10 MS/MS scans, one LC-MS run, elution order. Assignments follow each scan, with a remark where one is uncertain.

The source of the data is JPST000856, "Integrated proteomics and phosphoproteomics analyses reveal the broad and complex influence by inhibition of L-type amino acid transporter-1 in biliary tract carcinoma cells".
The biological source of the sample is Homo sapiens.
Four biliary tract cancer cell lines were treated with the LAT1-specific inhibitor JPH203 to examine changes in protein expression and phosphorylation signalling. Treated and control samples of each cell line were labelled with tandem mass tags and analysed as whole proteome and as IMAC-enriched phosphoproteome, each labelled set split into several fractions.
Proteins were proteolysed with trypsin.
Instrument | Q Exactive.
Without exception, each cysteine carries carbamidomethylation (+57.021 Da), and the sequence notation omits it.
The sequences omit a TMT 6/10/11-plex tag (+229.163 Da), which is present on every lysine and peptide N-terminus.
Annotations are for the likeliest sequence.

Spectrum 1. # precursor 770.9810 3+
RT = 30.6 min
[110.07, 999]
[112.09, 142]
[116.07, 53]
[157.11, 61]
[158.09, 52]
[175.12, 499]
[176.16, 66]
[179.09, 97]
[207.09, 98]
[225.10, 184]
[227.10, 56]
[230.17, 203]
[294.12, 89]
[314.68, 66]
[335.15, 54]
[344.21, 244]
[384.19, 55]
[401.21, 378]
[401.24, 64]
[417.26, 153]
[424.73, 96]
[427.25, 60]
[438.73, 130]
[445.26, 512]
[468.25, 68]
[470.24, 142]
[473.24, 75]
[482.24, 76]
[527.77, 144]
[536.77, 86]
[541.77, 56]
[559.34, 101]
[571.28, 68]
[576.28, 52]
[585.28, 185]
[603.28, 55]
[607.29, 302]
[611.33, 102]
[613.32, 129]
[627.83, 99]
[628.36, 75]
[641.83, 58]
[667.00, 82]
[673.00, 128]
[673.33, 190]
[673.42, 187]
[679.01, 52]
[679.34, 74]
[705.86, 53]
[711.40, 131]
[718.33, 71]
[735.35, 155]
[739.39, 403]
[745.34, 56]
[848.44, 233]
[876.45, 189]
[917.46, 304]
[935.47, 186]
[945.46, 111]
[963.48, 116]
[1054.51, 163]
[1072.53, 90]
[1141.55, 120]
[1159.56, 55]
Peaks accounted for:
y1	175.12
y3	401.21
b1	344.21
b2	445.26
y1-H2O	157.11
y1-NH3	158.09
y3-NH3	384.19
y4-H3PO4	470.24
y5-H3PO4	607.29
y6-H3PO4	735.35
y7-H3PO4	848.44
y8-H3PO4	935.47
y8-H3PO4 2+	468.25
y9-H3PO4	1072.53
y9-H3PO4 2+	536.77
b2-H2O	427.25
b4-H3PO4	611.33
b5-H3PO4	739.39
b6-H3PO4	876.45
b6-H3PO4 2+	438.73
a2	417.26
HS-H2O internal	207.09
HS internal	225.10
PE internal	227.10
imm(H)	110.07
imm(R-NH3)	112.09
whole tag	230.17
Peptide call: NTPS[+79.9663]QHS[+79.9663]HSIQHS[+79.9663]PER - good
Precursor error: +1.2 ppm
Bond coverage: 4 of 15
Protein: Bcl-2-associated transcription factor 1 (BCLAF1, Q9NYF8)
Residues: 256-271
Precursor neutral mass: 2309.921 Da

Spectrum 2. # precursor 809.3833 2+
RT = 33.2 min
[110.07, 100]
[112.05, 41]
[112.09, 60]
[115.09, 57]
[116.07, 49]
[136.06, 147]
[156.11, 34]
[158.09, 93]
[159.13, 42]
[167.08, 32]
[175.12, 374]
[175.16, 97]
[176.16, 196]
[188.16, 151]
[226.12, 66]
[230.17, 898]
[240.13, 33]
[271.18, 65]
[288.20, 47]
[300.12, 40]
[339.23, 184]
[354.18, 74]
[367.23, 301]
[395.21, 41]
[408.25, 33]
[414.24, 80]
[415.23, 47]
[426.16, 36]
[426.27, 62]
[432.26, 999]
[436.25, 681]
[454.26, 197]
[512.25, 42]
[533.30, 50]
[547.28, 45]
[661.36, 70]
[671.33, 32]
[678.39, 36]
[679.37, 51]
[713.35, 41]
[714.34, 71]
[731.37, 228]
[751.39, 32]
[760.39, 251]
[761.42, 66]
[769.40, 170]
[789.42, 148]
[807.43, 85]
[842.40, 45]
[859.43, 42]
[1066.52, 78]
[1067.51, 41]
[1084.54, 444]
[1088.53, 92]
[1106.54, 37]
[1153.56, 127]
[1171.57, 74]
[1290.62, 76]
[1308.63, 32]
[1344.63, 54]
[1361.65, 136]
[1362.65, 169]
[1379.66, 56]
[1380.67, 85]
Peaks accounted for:
y1	175.12
y2	288.20
y4	432.26
y5	547.28
y7	731.37
y8	859.43
y10	1084.54
b1	367.23
y1-NH3	158.09
y2-NH3	271.18
y4-H2O	414.24
y4-NH3	415.23
y7-H2O	713.35
y7-NH3	714.34
y8-NH3	842.40
y10-H2O	1066.52
y10-NH3	1067.51
y11-H3PO4	1153.56
b2-H3PO4	436.25
b3-H3PO4	533.30
b4-H3PO4	661.36
b5-H3PO4	789.42
b8-H3PO4	1088.53
a1	339.23
parent-H3PO4 2+	760.39
PQ internal	226.12
PSN[+0.9840] internal	300.12
PQQ internal	354.18
imm(H)	110.07
imm(R-NH3)	112.09
whole tag	230.17
Peptide call: HS[+79.9663]PQQPSN[+0.9840]GSLR - good
Precursor error: +0.6 ppm
Bond coverage: 8 of 11
Protein: Tight junction protein 1 (TJP1, Q07157)
Residues: 328-339
Precursor neutral mass: 1616.752 Da

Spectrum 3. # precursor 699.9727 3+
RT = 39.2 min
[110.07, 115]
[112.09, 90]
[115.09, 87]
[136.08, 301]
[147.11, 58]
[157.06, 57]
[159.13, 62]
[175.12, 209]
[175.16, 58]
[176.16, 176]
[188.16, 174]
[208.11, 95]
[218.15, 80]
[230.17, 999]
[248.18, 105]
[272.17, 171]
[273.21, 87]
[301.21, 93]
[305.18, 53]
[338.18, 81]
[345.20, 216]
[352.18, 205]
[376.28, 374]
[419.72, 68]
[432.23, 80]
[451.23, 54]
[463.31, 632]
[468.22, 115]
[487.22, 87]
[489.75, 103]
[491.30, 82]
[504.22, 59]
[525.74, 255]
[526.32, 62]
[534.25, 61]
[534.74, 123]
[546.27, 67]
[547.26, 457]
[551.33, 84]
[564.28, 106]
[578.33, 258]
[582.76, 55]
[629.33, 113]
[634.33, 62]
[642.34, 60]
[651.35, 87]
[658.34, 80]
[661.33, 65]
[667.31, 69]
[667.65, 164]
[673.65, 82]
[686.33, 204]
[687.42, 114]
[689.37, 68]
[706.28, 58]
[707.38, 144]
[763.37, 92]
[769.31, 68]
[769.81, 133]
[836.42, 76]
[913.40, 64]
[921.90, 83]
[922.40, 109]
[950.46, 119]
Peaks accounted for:
y1	376.28
y2	463.31
y3	578.33
y4	707.38
y5	836.42
y6	950.46
b1	345.20
b2	432.23
b3	547.26
b4 2+	352.18
y4-H2O	689.37
b4-NH3	686.33
b6-H3PO4 2+	468.22
b7-H3PO4 2+	525.74
b8-H3PO4 2+	582.76
b11-H3PO4 2+	769.31
parent-H3PO4 3+	667.31
imm(R-NH3)	112.09
imm(Y)	136.08
whole tag	230.17
parent-H3PO4 3+ 13C	667.65
Peptide call: DSDRYS[+79.9663]DNEEDSK - firm
Precursor error: +1.0 ppm
Bond coverage: 10 of 12
Protein: Lamina-associated polypeptide 2, isoforms beta/gamma (TMPO, P42167)
Residues: 179-191
Precursor neutral mass: 2096.896 Da
Specificity: one end was not made by the enzyme

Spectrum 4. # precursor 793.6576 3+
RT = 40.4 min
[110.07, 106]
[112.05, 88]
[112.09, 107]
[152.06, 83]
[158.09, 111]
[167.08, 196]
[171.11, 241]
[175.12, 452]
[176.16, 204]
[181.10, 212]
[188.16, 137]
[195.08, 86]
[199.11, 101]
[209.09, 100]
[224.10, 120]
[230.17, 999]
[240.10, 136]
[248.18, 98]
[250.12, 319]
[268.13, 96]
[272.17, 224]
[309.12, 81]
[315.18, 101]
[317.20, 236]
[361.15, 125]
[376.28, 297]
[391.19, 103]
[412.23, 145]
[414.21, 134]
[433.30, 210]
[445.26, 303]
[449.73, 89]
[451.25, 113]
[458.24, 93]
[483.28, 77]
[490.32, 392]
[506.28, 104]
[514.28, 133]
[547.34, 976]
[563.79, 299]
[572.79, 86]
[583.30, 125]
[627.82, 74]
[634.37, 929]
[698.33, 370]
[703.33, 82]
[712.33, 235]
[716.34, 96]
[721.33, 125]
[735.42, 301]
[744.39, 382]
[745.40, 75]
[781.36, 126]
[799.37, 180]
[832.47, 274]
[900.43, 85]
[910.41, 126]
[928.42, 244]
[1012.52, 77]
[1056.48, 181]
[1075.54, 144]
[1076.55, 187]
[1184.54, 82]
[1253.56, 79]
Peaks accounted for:
y1	376.28
y2	433.30
y3	490.32
y4	547.34
y5	634.37
y6	735.42
y7	832.47
b1	317.20
b2	445.26
y8-H3PO4 2+	451.25
b3-H3PO4	514.28
b5-H3PO4	716.34
whole tag	230.17
Peptide call: SQS[+79.9663]SDT[+79.9663]EQQS[+79.9663]PTSGGGK - fair; else SQSS[+79.9663]DT[+79.9663]EQQS[+79.9663]PTSGGGK - speculative
The peaks do not settle the modification site.
Protein: Eukaryotic translation initiation factor 4B (EIF4B, P23588)
Residues: 495-511
Precursor neutral mass: 2377.951 Da

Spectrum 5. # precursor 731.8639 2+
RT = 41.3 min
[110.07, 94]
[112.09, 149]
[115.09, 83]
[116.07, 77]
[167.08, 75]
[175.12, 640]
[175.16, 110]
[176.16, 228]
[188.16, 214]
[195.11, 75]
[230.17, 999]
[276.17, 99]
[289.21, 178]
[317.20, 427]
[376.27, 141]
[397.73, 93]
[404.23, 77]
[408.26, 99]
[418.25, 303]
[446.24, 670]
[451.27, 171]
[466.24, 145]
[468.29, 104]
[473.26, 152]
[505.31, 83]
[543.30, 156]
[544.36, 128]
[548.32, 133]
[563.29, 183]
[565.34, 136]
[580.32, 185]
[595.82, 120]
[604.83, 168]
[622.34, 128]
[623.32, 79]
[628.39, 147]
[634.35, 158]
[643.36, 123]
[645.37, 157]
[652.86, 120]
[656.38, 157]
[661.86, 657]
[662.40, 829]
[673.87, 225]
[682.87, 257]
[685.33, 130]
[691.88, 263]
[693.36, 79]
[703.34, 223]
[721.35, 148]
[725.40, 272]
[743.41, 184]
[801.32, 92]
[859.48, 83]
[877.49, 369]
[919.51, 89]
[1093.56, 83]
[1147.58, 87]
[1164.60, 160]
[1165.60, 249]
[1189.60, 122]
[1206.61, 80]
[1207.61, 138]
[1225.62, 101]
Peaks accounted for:
y1	175.12
y4	468.29
y5	565.34
y6	662.40
b1	317.20
b2	404.23
b5	801.32
y4-NH3	451.27
y5-NH3	548.32
y6-NH3	645.37
b3-H3PO4	473.26
b5-H3PO4	703.34
a1	289.21
parent-H3PO4 2+	682.87
imm(R-NH3)	112.09
whole tag	230.17
Peptide call: SSS[+79.9663]TEPPPPVR - fair; else SSST[+79.9663]EPPPPVR - speculative
The peaks do not settle the modification site.
Protein: Cleavage and polyadenylation specificity factor subunit 7 (CPSF7, Q8N684)
Residues: 46-56
Precursor neutral mass: 1461.713 Da

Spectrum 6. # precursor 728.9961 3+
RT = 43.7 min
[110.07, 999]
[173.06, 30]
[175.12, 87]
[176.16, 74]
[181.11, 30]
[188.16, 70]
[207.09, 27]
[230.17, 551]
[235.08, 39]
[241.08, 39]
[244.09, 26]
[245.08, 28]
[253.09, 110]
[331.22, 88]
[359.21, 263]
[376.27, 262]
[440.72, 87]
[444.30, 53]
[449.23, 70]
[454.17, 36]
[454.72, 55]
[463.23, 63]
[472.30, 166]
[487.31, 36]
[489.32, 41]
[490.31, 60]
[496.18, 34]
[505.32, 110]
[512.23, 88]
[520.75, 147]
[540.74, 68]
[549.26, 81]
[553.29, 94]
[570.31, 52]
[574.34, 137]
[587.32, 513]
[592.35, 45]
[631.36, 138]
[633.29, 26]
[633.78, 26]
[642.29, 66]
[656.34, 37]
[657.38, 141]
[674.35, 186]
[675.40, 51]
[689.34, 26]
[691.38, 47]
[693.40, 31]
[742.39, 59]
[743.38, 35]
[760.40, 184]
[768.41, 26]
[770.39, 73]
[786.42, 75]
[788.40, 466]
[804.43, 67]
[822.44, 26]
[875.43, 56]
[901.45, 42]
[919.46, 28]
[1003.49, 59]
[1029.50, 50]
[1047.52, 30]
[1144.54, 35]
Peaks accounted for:
y1	376.27
y2	505.32
y3	592.35
y4	693.40
y5	822.44
b1	359.21
b2	472.30
b3	587.32
y2-H2O	487.31
y3-H2O	574.34
y5-H2O	804.43
y6-H2O	919.46
y8-H2O	1047.52
b4-H3PO4	656.34
b5-H3PO4	770.39
b10-H3PO4 2+	633.29
a1	331.22
a2	444.30
DG internal	173.06
DGA internal	244.09
DE internal	245.08
HD internal	253.09
imm(H)	110.07
whole tag	230.17
b10-H3PO4 2+ 13C	633.78
Peptide call: ELN[+0.9840]S[+79.9663]NHDGADETSEK - good
Precursor error: +1.8 ppm
Bond coverage: 8 of 14
Protein: Isoform 2 of Protein SET (SET, Q01105-2)
Residues: 12-26
Precursor neutral mass: 2183.966 Da

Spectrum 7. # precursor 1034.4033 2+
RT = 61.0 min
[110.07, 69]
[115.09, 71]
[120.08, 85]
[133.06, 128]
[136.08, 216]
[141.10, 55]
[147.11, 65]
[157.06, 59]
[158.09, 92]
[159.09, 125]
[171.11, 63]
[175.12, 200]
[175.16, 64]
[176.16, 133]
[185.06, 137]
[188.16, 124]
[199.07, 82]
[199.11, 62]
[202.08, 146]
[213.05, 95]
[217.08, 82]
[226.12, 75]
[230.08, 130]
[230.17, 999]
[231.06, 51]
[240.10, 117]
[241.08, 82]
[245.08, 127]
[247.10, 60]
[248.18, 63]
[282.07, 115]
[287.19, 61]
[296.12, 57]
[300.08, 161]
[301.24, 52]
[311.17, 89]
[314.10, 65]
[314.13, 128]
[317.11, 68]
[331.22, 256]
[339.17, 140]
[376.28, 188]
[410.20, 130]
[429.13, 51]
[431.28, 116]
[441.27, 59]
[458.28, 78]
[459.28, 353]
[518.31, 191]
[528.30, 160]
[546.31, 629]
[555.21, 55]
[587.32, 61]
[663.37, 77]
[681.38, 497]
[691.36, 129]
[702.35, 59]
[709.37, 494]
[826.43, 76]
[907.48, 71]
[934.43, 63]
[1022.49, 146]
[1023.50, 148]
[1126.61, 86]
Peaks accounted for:
y1	133.06
y2	247.10
b1	331.22
b2	459.28
b3	546.31
b4	709.37
b6	907.48
b7	1022.49
y2-NH3	230.08
y3-NH3	317.11
b2-H2O	441.27
b3-H2O	528.30
b4-H2O	691.36
a2	431.28
a3	518.31
a4	681.38
PTD-H2O internal	296.12
PTD internal	314.13
imm(Y)	136.08
imm(W)	159.09
whole tag	230.17
b7 13C	1023.50
Peptide call: TQSYPTDWS[+79.9663]DDESNN - good; else TQSYPTDWSDDES[+79.9663]NN - speculative
The peaks do not settle the modification site.
Precursor error: -1.2 ppm
Bond coverage: 8 of 14
Protein: Protein kinase C and casein kinase substrate in neurons protein 2 (PACSIN2, Q9UNF0)
Residues: 391-405
Precursor neutral mass: 2066.792 Da
Specificity: one end was not made by the enzyme

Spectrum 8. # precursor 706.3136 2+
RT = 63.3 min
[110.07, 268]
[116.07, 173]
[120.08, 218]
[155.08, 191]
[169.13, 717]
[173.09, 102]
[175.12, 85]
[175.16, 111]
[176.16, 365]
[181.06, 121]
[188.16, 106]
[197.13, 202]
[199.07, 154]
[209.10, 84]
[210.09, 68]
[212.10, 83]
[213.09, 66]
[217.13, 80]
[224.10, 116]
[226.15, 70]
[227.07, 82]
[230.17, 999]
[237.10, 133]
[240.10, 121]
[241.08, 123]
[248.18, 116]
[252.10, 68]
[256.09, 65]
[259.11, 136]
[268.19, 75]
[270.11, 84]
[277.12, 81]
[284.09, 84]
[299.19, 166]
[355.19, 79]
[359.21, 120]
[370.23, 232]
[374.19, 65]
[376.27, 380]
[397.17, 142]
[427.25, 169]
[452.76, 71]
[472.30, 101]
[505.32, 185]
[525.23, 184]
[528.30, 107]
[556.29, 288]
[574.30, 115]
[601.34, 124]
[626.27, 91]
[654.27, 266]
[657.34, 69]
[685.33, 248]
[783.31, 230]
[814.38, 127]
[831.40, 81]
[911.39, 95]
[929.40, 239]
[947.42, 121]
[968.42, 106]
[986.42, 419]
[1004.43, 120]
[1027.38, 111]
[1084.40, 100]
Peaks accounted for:
b1	397.17
b3	525.23
b4	654.27
b5	783.31
b7	1027.38
b8	1084.40
b2-H3PO4	370.23
b3-H3PO4	427.25
b4-H3PO4	556.29
b5-H3PO4	685.33
b6-H3PO4	814.38
b7-H3PO4	929.40
b8-H3PO4	986.42
a4	626.27
DGP internal	270.11
whole tag	230.17
Peptide call: S[+79.9663]AGEEEDGPVL - firm
Precursor error: +0.6 ppm
Bond coverage: 6 of 10
Protein: ADP-ribosylation factor-like protein 6-interacting protein 4 (ARL6IP4, Q66PJ3)
Residues: 148-158
Precursor neutral mass: 1410.613 Da
Specificity: one end was not made by the enzyme

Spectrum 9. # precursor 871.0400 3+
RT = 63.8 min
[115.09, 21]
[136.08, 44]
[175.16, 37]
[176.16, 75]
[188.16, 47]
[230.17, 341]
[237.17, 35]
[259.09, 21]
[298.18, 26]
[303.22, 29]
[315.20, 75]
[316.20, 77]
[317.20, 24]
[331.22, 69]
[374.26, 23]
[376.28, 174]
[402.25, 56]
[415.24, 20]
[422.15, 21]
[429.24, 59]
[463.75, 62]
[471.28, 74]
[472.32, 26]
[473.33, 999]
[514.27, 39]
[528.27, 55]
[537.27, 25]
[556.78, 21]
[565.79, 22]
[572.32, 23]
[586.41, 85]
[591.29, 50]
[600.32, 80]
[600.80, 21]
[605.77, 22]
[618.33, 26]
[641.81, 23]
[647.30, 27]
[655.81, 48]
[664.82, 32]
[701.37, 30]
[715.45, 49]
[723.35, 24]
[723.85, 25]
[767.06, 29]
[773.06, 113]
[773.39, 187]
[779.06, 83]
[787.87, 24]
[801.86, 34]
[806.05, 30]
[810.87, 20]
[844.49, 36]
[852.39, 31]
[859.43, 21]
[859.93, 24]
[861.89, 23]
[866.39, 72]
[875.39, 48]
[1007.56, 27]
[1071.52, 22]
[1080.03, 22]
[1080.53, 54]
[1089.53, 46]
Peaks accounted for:
y1	376.28
y2	473.33
y2 2+	237.17
y3	586.41
y4	715.45
y5	844.49
y6	1007.56
b1	331.22
b2	402.25
b4	618.33
b3-H2O	471.28
b4-H2O	600.32
b5-H3PO4	701.37
b6-H3PO4 2+	429.24
b9-H3PO4 2+	605.77
a1	303.22
a2	374.26
EE internal	259.09
EYE internal	422.15
imm(Y)	136.08
whole tag	230.17
Peptide call: TASET[+79.9663]RS[+79.9663]EGS[+79.9663]EYEEIPK - speculative; else TAS[+79.9663]ETRS[+79.9663]EGS[+79.9663]EYEEIPK - speculative; else TASET[+79.9663]RSEGS[+79.9663]EY[+79.9663]EEIPK - speculative; else TAS[+79.9663]ETRSEGS[+79.9663]EY[+79.9663]EEIPK - speculative
The peaks do not settle the modification site.
Protein: Protein PRRC2A (PRRC2A, P48634)
Residues: 1083-1099
Precursor neutral mass: 2610.098 Da

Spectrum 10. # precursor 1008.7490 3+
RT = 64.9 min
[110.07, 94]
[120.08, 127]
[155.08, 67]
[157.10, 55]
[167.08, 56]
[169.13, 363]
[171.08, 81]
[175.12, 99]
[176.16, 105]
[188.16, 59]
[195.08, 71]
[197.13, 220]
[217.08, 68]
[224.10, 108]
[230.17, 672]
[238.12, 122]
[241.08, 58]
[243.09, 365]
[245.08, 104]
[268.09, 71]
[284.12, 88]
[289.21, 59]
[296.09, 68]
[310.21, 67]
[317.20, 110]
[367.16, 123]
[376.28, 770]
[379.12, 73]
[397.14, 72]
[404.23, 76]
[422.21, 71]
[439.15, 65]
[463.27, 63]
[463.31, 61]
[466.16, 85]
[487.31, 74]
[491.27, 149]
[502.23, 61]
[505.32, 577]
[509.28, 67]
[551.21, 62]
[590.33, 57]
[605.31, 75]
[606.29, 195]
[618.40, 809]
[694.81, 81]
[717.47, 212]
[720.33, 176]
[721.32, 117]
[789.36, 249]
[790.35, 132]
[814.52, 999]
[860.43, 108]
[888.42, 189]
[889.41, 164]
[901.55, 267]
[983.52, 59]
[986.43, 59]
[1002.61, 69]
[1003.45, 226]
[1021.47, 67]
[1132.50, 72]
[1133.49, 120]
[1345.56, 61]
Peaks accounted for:
y1	376.28
y2	505.32
y3	618.40
y4	717.47
y5	814.52
y6	901.55
y7	1002.61
b1	317.20
b2	404.23
b3	491.27
b4	605.31
b5	720.33
y2-H2O	487.31
b6-H3PO4	789.36
b7-H3PO4	888.42
b8-H3PO4	1003.45
b9-H3PO4	1132.50
a1	289.21
a3	463.27
PV-CO internal	169.13
PV internal	197.13
DT internal	217.08
DE internal	245.08
PVL internal	310.21
whole tag	230.17
Peptide call: SSSNDS[+79.9663]VDEET[+79.9663]AES[+79.9663]DTSPVLEK - good
Precursor error: +0.8 ppm
Bond coverage: 12 of 21
Protein: Protein SCAF11 (SCAF11, Q99590)
Residues: 400-421
Precursor neutral mass: 3023.225 Da